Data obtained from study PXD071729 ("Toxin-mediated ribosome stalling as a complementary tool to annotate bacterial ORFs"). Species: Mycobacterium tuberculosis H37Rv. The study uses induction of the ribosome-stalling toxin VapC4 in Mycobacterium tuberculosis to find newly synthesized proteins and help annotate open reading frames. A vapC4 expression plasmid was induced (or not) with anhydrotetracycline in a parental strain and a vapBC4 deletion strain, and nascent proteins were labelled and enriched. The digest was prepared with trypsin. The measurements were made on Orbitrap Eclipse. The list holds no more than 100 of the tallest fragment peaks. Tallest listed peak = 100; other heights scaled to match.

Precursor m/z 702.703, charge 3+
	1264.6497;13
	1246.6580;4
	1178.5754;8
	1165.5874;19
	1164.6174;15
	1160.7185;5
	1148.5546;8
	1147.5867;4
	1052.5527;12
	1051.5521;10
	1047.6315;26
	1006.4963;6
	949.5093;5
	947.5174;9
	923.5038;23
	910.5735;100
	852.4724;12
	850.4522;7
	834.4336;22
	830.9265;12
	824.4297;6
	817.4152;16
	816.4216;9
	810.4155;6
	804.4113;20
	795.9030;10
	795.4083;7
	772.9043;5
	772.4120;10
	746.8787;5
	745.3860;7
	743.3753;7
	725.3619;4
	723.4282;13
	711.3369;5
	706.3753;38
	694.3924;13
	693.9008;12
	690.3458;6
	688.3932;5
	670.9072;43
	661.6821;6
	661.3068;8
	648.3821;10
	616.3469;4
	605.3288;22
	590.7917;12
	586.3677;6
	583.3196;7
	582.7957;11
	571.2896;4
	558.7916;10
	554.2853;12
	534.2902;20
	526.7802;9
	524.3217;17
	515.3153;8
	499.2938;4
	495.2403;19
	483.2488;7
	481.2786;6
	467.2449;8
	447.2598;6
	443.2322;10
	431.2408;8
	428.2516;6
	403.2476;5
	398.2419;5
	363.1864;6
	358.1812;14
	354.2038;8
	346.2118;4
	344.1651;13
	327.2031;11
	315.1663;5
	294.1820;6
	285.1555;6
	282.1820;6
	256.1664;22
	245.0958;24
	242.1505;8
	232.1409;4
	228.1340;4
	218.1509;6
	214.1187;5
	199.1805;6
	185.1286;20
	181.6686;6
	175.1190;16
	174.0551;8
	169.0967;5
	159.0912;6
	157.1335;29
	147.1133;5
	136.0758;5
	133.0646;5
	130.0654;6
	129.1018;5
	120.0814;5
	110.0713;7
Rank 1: ALAAATPM[+15.9949]VVW[+31.9898]LQTASTQAK (fairly high)
Modifications: oxidation on M8 and dioxidation on W11; Elemental formula: C92H152N24O30S; Calculated mass: 2105.0827 Da; Matched intensity: 40%; Bond coverage: 17 of 19; Residues whose order the peaks leave open: A1-L2, P7-M8
Peaks accounted for: {"147.1133": "y1", "218.1509": "y2", "346.2118": "y3", "447.2598": "y4", "534.2902": "y5", "605.3288": "y6", "706.3753": "y7", "834.4336": "y8", "947.5174": "y9", "1165.5874": "y10", "1264.6497": "y11", "804.4113": "y14 2+", "185.1286": "b2", "256.1664": "b3", "327.2031": "b4", "398.2419": "b5", "499.2938": "b6", "743.3753": "b8", "129.1018": "y1-H2O", "816.4216": "y8-H2O", "817.4152": "y8-NH3", "1147.5867": "y10-H2O", "1148.5546": "y10-NH3", "1246.6580": "y11-H2O", "746.8787": "y13-H2O 2+", "772.4120": "y14-CH4SO 2+", "795.4083": "y14-H2O 2+", "795.9030": "y14-NH3 2+", "481.2786": "b6-H2O", "725.3619": "b8-H2O", "824.4297": "b9-H2O", "923.5038": "b10-H2O", "157.1335": "a2", "214.1187": "int AAA", "315.1663": "int AAAT", "344.1651": "int PM[+15.9949]V", "443.2322": "int PM[+15.9949]VV", "661.3068": "int PM[+15.9949]VVW[+31.9898]", "159.0912": "immonium W"}